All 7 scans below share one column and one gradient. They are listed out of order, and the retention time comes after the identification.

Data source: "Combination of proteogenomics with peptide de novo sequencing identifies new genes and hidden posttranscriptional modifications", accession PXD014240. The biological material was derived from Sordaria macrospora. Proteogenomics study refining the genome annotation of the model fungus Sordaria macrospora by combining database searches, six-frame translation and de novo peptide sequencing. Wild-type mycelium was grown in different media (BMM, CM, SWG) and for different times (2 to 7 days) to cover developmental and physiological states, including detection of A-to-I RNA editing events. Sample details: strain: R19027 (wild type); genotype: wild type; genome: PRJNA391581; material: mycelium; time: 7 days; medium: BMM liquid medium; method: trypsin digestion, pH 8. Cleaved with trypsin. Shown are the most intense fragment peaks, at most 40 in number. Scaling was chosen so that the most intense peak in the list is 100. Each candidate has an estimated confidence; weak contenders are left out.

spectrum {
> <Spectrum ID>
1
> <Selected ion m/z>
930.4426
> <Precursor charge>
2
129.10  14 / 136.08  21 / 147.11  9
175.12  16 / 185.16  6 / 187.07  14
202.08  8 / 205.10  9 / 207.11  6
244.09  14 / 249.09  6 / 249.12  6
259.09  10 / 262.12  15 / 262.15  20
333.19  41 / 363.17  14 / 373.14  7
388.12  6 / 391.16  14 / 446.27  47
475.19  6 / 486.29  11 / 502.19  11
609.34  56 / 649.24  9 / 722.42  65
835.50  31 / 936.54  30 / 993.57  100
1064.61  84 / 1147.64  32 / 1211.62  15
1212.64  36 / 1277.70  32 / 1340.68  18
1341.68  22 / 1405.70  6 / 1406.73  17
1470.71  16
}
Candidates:
* FGGEEEM[+15.9949]AGTILYLASR: 99%
Ion assignments: 136.08 (immonium Y), 175.12 (y1), 187.07 (internal GE), 205.10 (b2), 244.09 (internal GGE), 259.09 (internal EE), 262.12 (b3), 262.15 (y2), 333.19 (y3), 363.17 (a4), 373.14 (internal GGEE), 391.16 (b4), 446.27 (y4), 502.19 (b5-H2O), 609.34 (y5), 649.24 (b6), 722.42 (y6), 835.50 (y7), 936.54 (y8), 993.57 (y9), 1064.61 (y10), 1147.64 (y11-CH4SO), 1211.62 (y11), 1340.68 (y12), 1341.68 (y12 13C)
Eluted at 73.2 min

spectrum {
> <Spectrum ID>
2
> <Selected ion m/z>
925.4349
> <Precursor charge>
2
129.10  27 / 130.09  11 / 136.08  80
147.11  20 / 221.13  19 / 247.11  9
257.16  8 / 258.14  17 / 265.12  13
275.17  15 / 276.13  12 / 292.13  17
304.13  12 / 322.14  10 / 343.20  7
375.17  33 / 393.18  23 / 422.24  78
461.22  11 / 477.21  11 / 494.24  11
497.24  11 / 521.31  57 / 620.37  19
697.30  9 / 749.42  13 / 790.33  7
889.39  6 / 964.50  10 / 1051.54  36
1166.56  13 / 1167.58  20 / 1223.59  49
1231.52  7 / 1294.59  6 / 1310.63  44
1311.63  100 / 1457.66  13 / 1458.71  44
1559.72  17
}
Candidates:
* AGYTFSGDSSQEVVFQK: 99%
Ion assignments: 129.10 (y1-H2O), 130.09 (y1-NH3), 136.08 (immonium Y), 147.11 (y1), 247.11 (internal YT-H2O), 257.16 (y2-H2O), 258.14 (y2-NH3), 265.12 (internal YT), 275.17 (y2), 276.13 (internal FQ), 292.13 (b3), 304.13 (internal GYT-H2O), 322.14 (internal GYT), 375.17 (b4-H2O), 393.18 (b4), 422.24 (y3), 521.31 (y4), 620.37 (y5), 749.42 (y6), 964.50 (y8), 1051.54 (y9), 1166.56 (y10), 1223.59 (y11), 1310.63 (y12)
Eluted at 50.1 min

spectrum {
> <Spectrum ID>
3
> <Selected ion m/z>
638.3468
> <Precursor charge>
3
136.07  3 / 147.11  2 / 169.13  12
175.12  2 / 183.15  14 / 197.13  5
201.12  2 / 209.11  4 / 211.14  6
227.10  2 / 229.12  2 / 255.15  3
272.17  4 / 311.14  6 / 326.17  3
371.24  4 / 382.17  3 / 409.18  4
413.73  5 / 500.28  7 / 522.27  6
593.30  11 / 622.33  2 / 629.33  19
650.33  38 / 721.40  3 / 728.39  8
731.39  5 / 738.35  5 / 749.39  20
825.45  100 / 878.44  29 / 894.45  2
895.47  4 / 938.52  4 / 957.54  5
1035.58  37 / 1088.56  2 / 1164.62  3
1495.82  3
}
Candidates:
* HAAELAGVEPLPVEEVPR: 90%
Ion assignments: 169.13 (internal PV-CO), 175.12 (y1), 183.15 (internal PL-CO), 197.13 (internal PV), 201.12 (internal VE-CO), 209.11 (b2), 211.14 (internal PL), 227.10 (internal EP), 229.12 (internal VE), 255.15 (y2-NH3), 272.17 (y2), 326.17 (internal VEP), 371.24 (y3), 409.18 (b4), 500.28 (y4), 522.27 (b5), 593.30 (b6), 629.33 (y5), 650.33 (b7), 721.40 (a8), 728.39 (y6), 731.39 (b8-H2O), 749.39 (b8), 825.45 (y7), 878.44 (b9), 938.52 (y8), 1035.58 (y9), 1088.56 (b11), 1164.62 (y10)
Eluted at 55.9 min

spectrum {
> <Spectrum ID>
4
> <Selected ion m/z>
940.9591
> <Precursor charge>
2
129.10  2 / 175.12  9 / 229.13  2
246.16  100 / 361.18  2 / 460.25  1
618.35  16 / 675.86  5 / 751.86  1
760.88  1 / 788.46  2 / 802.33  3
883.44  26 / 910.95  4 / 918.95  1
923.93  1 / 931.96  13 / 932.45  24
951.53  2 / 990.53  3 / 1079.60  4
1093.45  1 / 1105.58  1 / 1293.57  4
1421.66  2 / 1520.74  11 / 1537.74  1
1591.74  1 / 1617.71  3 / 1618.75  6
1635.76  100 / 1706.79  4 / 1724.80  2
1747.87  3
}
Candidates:
* DATGGEDRQYSLKVDAR: 99%
Ion assignments: 175.12 (y1), 229.13 (y2-NH3), 246.16 (y2), 361.18 (y3), 460.25 (y4), 618.35 (y10++), 675.86 (y11++), 751.86 (b14-H2O++), 760.88 (b14++), 788.46 (y7), 802.33 (b8), 883.44 (y16++), 931.96 (precursor-H2O++), 932.45 (precursor-NH3++), 951.53 (y8), 1079.60 (y9), 1093.45 (b10), 1293.57 (b12), 1421.66 (b13), 1520.74 (b14), 1618.75 (b15-NH3), 1635.76 (b15), 1706.79 (b16), 1747.87 (y16-H2O)
Eluted at 22.3 min

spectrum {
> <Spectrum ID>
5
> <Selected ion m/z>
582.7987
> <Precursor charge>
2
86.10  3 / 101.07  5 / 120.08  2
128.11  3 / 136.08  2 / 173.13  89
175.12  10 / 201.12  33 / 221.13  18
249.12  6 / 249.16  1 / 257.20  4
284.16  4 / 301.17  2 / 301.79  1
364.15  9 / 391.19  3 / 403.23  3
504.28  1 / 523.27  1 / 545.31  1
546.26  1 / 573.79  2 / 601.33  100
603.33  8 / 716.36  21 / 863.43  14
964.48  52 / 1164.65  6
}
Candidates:
* TVTFDPITDR: 99%
Ion assignments: 86.10 (immonium L/I), 120.08 (immonium F), 173.13 (a2), 175.12 (y1), 201.12 (b2), 221.13 (internal TF-CO), 249.12 (internal TF), 284.16 (b3-H2O), 301.17 (y5++), 364.15 (internal TFD), 391.19 (y3), 504.28 (y4), 523.27 (y9-H2O++), 546.26 (b5-H2O), 573.79 (precursor-H2O++), 601.33 (y5), 716.36 (y6), 863.43 (y7), 964.48 (y8)
Eluted at 45.8 min

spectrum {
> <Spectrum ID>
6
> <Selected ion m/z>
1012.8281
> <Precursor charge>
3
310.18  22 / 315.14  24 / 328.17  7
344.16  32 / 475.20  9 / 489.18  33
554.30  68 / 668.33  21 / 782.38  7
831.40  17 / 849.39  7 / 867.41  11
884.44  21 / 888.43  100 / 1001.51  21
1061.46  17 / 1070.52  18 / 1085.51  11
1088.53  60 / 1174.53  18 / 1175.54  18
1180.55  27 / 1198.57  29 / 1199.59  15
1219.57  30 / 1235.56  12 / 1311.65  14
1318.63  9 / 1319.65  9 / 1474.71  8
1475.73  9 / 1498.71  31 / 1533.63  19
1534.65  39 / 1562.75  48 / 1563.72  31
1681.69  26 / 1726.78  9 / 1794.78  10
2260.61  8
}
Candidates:
* LIDQQTGQWQIYPM[+15.9949]VMSIGYNPFYK: 95%
Ion assignments: 310.18 (y2), 315.14 (internal QW), 554.30 (y4), 668.33 (y5), 831.40 (y6), 867.41 (b8-NH3), 884.44 (b8), 888.43 (y7), 1001.51 (y8), 1070.52 (b9), 1088.53 (y9), 1180.55 (b10-H2O), 1198.57 (b10), 1219.57 (y10), 1311.65 (b11), 1318.63 (y11), 1474.71 (b12), 1562.75 (y13)
Eluted at 98.4 min

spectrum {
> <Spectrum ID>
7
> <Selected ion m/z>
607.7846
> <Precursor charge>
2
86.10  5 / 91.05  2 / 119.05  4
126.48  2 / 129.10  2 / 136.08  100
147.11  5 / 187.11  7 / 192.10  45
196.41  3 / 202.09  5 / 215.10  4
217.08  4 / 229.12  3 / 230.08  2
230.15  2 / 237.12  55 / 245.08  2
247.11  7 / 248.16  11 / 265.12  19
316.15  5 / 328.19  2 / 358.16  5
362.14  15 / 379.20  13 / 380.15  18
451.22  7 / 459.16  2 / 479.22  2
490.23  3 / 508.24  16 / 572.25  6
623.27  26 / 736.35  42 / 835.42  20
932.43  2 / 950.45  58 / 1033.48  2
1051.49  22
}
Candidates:
* YTDVIDEMTK: 99%
Ion assignments: 86.10 (immonium L/I), 129.10 (y1-H2O), 136.08 (immonium Y), 147.11 (y1), 187.11 (internal DV-CO), 215.10 (internal DV), 217.08 (internal TD), 229.12 (internal ID), 230.15 (y2-H2O), 237.12 (a2), 245.08 (internal DE), 247.11 (b2-H2O), 248.16 (y2), 265.12 (b2), 316.15 (internal TDV), 328.19 (internal DVI), 358.16 (internal IDE), 362.14 (b3-H2O), 379.20 (y3), 380.15 (b3), 451.22 (a4), 479.22 (b4), 490.23 (y4-H2O), 508.24 (y4), 623.27 (y5), 736.35 (y6), 835.42 (y7), 932.43 (y8-H2O), 950.45 (y8), 1033.48 (y9-H2O), 1051.49 (y9)
Eluted at 45.0 min